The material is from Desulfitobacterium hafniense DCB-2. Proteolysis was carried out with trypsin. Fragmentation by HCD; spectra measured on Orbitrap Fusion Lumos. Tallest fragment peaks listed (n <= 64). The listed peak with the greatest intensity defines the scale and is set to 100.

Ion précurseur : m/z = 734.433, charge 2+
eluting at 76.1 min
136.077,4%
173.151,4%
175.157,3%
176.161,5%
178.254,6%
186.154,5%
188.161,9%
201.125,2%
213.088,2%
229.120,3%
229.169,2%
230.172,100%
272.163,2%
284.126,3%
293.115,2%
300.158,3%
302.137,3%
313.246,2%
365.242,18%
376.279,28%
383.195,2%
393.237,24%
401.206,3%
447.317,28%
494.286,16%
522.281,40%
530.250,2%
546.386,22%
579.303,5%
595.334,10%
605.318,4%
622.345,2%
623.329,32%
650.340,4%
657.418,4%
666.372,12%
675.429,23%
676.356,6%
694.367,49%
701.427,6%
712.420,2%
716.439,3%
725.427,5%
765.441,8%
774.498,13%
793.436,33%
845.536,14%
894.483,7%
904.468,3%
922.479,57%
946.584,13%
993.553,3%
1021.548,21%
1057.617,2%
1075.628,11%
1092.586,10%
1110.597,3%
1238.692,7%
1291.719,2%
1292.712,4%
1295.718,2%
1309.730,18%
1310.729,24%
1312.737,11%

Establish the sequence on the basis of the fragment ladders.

Neutral mass 1466.851 Da (precursor m/z 734.433, 2+).

From a start of water plus a proton (19.018), the y ions read from the C-terminal end:
y1 376.279: +357.261 = K(+229.16)
y2 447.317: +71.038 = A
y3 546.386: +99.069 = V
y4 675.429: +129.043 = E
y5 774.498: +99.069 = V
y6 845.536: +71.038 = A
y7 946.584: +101.048 = T
y8 1075.628: +129.044 = E
Remaining mass between the last y ion and MH+: 392.23 = Y with the terminal +229.16

For the b series, read from the N-terminus and start from a proton (1.007):
b1 393.237: +392.230 = Y with the terminal +229.16
b2 522.281: +129.044 = E
b3 623.329: +101.048 = T
b4 694.367: +71.038 = A
b5 793.436: +99.069 = V
b6 922.479: +129.043 = E
b7 1021.548: +99.069 = V
b8 1092.586: +71.038 = A
Gap between the last b ion and the whole peptide (MH+, less water): 357.26 = K(+229.16)

[+229.1629]-YETAVEVAK[+229.1629], calculated mass 1466.839 Da, is the peptide that was matched.

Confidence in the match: 99%
Peak labels: y1 = 376.28, y2 = 447.32, y3 = 546.39, y4 = 675.43, y5 = 774.50, y6 = 845.54, y7 = 946.58, y8 = 1075.63, b1 = 393.24, b2 = 522.28, b3 = 623.33, b4 = 694.37, b5 = 793.44, b6 = 922.48, b7 = 1021.55, b8 = 1092.59, y4-18 = 657.42, y8-18 = 1057.62, b3-18 = 605.32, b4-18 = 676.36, b6-18 = 904.47, a1 = 365.24, a2 = 494.29, a3 = 595.33, a4 = 666.37, a5 = 765.44, a6 = 894.48, a7 = 993.55, p-18^2 = 725.43, internal VE-28 = 201.13, internal VE = 229.12, internal TAV = 272.16, internal ETA-18 = 284.13, internal AVE = 300.16, internal ETA = 302.14, internal ETAV = 401.21, Imm-Y = 136.08, cleaved tag = 230.17